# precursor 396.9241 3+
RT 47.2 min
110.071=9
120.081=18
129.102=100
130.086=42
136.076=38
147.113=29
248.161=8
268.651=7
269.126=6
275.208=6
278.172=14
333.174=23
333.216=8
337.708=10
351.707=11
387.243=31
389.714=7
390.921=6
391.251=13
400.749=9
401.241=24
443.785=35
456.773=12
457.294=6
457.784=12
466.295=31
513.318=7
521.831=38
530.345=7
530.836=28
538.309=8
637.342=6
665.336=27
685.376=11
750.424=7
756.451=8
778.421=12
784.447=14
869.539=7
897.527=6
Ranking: {"ERIRFVIKK": 0.99}
PTMs: none | Error: +0.2 ppm | Backbone bonds with an ion: 5 of 8 | Protein's organism: Homo sapiens | Precursor neutral mass: 1187.750 Da | Order not shown by the fragments: E1-R4
Fragment annotation: 129.102 = y1-H2O, 130.086 = y1-NH3, 521.831 = b8 2+, 147.113 = y1, 401.241 = b6 2+, 120.081 = imm F, 784.447 = b6-NH3, 278.172 = b4 2+, 391.251 = parent-NH3 3+, 457.784 = b7 2+, 685.376 = b5-NH3, 351.707 = b5 2+, 538.309 = b4-NH3, 513.318 = b8-NH3 2+, 269.126 = b2-NH3, 897.527 = b7-NH3, 390.921 = parent-H2O 3+, 275.208 = y2

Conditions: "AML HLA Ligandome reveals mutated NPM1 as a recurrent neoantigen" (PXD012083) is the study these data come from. This one is from Homo sapiens. Experimental condition: material: peripheral blood mononuclear cells; clinical group: acute myeloid leukemia; extract: HLA-bound peptides (immunoprecipitation). Take into account that no protease digestion was applied to these peptides. Peptides were fragmented with HCD.